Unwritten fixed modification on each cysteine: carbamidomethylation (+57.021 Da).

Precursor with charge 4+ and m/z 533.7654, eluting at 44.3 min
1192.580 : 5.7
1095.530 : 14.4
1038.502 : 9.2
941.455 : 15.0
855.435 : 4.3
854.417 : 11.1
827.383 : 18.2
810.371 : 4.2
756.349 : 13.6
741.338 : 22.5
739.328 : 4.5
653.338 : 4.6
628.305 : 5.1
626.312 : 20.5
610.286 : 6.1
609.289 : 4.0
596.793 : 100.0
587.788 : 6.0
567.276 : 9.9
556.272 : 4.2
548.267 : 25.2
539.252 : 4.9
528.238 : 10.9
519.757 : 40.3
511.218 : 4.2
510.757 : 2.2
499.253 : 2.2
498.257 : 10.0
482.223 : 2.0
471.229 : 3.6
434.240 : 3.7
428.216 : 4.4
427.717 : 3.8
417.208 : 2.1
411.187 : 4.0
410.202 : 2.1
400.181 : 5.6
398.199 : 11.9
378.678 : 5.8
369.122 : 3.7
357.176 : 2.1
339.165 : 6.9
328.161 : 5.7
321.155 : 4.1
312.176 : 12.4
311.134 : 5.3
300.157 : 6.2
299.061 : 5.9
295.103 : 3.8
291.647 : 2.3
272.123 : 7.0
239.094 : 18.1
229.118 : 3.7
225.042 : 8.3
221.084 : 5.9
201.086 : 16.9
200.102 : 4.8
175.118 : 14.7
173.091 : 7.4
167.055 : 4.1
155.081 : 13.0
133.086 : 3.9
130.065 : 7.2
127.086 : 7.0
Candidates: {"AEAQQVEALPGPSLDQWHR": 0.99}
Calculated mass: 2131.0447 Da
Backbone bonds with an ion: 16 of 18
Organism: Homo sapiens
Precursor neutral mass: 2131.032 Da
Peak annotations: [(127.09, "internal PG-28"), (155.08, "internal PG"), (173.09, "a2"), (175.12, "y1"), (200.10, "internal AQ"), (201.09, "b2"), (229.12, "internal VE"), (272.12, "b3"), (312.18, "y2"), (328.16, "internal AQQ"), (339.17, "internal PGPS"), (357.18, "internal QVE"), (398.20, "y10^3"), (400.18, "b4"), (427.72, "y6^2"), (471.23, "y7^2"), (498.26, "y3"), (519.76, "y8^2"), (528.24, "b5"), (548.27, "y9^2"), (567.28, "internal PGPSLD"), (587.79, "y10-18^2"), (596.79, "y10^2"), (610.29, "b6-17"), (626.31, "y4"), (653.34, "y11^2"), (739.33, "b7-17"), (741.34, "y5"), (756.35, "b7"), (827.38, "b8"), (854.42, "y6"), (941.46, "y7"), (1038.50, "y8"), (1095.53, "y9"), (1192.58, "y10")]

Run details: The biological source of the sample is Homo sapiens. Proteins were proteolysed with trypsin. Spectra were acquired by HCD fragmentation.